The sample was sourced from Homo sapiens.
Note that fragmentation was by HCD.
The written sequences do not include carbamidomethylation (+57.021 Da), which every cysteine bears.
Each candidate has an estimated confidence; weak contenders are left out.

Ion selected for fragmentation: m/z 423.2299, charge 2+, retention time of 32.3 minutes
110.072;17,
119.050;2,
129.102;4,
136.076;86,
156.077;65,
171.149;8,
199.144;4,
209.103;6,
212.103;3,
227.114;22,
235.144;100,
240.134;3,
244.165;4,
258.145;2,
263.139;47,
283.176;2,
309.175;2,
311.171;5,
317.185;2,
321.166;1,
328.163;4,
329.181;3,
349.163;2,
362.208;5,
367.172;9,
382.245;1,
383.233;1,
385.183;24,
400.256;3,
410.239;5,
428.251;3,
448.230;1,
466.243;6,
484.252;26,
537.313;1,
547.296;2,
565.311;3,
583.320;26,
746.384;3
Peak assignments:
y1 +H 156.077
y2 +A 227.114
y3 +T 328.163
y4 +G 385.183
y5 +V 484.252
y6 +V 583.320
y7 +Y 746.384
b2 +VY 263.139
b3 +V 362.208
y2-H2O 209.103
y4-H2O 367.172
y5-H2O 466.243
y6-H2O 565.311
a2 235.144
int VV-CO 171.149
int VV 199.144
int VGT-H2O 240.134
int VGT 258.145
int VGTA 329.181
immonium H 110.072
immonium Y 136.076
Top candidate: VYVVGTAH, 0.99
Mods: none
Formula: C39H60N10O11
Share of listed intensity explained: 92%
Cleavages seen: 7 of 7
From protein: TraB domain-containing protein (TRABD, Q9H4I3)
Residues: 75-82
Measured neutral mass: 844.445 Da
Order not fixed by the main ion series: none